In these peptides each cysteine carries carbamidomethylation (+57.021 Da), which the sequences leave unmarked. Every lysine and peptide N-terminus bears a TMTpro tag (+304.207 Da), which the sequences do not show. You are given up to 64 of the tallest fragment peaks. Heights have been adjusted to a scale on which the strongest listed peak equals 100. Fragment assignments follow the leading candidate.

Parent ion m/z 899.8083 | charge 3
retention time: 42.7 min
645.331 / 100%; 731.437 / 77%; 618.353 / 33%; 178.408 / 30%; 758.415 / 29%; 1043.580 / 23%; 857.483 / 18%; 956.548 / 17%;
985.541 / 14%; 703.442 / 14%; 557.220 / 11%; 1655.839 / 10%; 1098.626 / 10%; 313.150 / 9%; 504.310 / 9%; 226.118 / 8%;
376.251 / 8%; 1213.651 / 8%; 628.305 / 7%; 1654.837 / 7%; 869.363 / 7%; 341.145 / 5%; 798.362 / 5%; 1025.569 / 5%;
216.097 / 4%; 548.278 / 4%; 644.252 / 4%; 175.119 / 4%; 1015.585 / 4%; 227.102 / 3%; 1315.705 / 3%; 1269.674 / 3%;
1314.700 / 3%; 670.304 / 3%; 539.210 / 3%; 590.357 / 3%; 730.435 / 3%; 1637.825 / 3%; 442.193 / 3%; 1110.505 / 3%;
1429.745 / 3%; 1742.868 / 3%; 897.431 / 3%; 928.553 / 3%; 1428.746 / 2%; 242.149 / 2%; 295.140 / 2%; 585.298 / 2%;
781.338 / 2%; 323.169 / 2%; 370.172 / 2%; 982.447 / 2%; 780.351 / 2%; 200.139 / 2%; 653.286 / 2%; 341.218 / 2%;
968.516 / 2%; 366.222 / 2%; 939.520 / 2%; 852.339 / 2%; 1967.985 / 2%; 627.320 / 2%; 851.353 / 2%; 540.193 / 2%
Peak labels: y1 +R = 175.119, y5 = 548.278, y6 +P = 645.331, y6++ = 323.169, y7 +I = 758.415, y8 +V = 857.483, y9 +Q = 985.541, y10 +L = 1098.626, y11 +D = 1213.651, y12 +T = 1314.700, y13 +N = 1428.746, y15 +PE = 1654.837, b1 +A = 376.251, b2 +Q = 504.310, b3 +N = 618.353, b4 +L = 731.437, b6 +PQ = 956.548, b7 +S = 1043.580, b9 +PE = 1269.674, y6-H2O = 627.320, y6-NH3 = 628.305, y9-NH3 = 968.516, y15-NH3 = 1637.825, b6-NH3 = 939.520, b7-H2O = 1025.569, a3 = 590.357, a4 = 703.442, a6 = 928.553, a7 = 1015.585, internal QS = 216.097, internal PQ = 226.118, internal PE = 227.102, internal LQ = 242.149, internal PQS-H2O = 295.140, internal PQS = 313.150, internal PEN = 341.145, internal LQV = 341.218, internal PGSQ = 370.172, internal QSPE = 442.193, internal PENTD = 557.220, internal PQSPEN = 653.286, internal PENTDL = 670.304, y12 iso1 = 1315.705, y13 iso1 = 1429.745, y15 iso1 = 1655.839
Ranked matches:
1. AQNLPQSPENTDLQVIPGSQTR	0.99
Mods: only the fixed ones; Precursor mass error: -0.9 ppm; Explained intensity: 86%; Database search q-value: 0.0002; Source protein: Metal transporter CNNM3 (CNNM3, Q8NE01); Location: 655-676

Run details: This one is from Homo sapiens. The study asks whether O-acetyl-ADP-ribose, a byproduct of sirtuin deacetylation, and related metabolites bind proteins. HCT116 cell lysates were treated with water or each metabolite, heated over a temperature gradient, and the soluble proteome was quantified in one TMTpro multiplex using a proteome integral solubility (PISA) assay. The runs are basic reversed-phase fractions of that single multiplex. Sample conditions: strain: HCT116; material: cell lysate; extract: soluble fraction after 48-58 °C heat gradient; multiplexed treatments: water control, O-acetyl-ADP-ribose, ADP-ribose, nicotinamide, NAD, AMP (1 mM each). The enzyme used for digestion was trypsin. Fragmentation: HCD; instrument: Orbitrap Fusion Lumos.